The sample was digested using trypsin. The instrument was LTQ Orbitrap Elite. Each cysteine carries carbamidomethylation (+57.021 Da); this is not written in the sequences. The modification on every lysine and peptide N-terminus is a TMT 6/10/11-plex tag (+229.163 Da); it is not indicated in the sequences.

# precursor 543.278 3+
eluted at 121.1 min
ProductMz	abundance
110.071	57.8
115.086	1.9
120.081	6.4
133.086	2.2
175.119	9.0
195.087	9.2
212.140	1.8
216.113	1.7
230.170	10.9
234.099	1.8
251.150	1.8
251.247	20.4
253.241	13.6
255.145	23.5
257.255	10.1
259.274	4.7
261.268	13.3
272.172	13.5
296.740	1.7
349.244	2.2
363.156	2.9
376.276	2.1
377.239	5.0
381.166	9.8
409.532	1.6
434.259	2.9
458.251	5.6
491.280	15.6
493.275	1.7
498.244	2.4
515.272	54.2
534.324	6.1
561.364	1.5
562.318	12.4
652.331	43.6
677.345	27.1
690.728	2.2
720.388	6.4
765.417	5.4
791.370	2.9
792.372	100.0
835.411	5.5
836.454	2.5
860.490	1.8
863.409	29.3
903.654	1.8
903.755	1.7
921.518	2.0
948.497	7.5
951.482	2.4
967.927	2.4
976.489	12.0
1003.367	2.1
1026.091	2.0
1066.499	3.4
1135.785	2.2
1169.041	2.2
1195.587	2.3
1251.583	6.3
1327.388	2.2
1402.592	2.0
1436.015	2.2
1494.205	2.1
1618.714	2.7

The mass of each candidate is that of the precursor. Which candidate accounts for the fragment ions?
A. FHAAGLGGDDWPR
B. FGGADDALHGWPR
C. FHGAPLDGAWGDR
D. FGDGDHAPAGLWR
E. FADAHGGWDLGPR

It's B: FGGADDALHGWPR.

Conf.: very strong
Labelled peaks: 110.071 = Imm-H, 120.081 = Imm-F, 175.119 = y1, 195.087 = HG internal, 230.170 = intact tag, 251.150 = LH internal, 255.145 = y2-NH3, 272.172 = y2, 349.244 = a1, 377.239 = b1, 381.166 = HGW internal, 434.259 = b2, 458.251 = y3, 491.280 = b3, 498.244 = y4-NH3, 515.272 = y4, 534.324 = a4, 562.318 = b4, 652.331 = y5, 677.345 = b5, 765.417 = y6, 792.372 = b6, 835.411 = a7, 836.454 = y7, 863.409 = b7, 948.497 = a8, 951.482 = y8, 976.489 = b8, 1066.499 = y9, 1251.583 = y12